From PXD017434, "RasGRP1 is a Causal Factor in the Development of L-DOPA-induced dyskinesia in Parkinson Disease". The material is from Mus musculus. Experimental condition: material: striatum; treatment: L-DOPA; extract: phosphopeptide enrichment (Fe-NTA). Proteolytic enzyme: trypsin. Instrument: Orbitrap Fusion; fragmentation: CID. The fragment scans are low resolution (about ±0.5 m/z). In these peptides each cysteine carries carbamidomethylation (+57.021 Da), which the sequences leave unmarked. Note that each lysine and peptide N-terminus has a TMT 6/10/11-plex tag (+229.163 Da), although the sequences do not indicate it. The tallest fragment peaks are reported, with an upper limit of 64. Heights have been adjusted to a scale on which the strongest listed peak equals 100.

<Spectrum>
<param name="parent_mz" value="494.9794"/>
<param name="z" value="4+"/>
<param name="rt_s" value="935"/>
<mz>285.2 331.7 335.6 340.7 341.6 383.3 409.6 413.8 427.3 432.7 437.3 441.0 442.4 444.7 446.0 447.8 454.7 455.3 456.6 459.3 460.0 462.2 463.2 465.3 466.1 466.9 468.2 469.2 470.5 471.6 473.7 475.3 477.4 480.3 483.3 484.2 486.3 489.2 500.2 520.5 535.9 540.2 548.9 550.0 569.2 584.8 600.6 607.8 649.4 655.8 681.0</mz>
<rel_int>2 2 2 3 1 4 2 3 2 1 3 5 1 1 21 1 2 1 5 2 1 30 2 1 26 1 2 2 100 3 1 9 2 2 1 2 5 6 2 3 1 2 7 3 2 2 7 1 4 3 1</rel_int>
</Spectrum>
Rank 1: GRGS[Phospho]TISEAECHHAR
Confidence in the match: strong
Next best: none in contention
Modifications: phosphorylation on S4
Elemental formula: C73[13C]4H127N27[15N]O29PS
Calculated monoisotopic mass: 1975.8887 Da
Precursor error: -0.1 ppm
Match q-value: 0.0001
Protein match: PHD finger protein 24 (Phf24, Q80TL4)
Taxon: Mus musculus
Residues whose order the peaks leave open: G1-I6, S7-E8, A9-H12, H13-R15
What each peak is:
470.5,p-H3PO4^4
548.9,y9^2
600.6,b10-H3PO4^2
441.0,y7^2
383.3,y3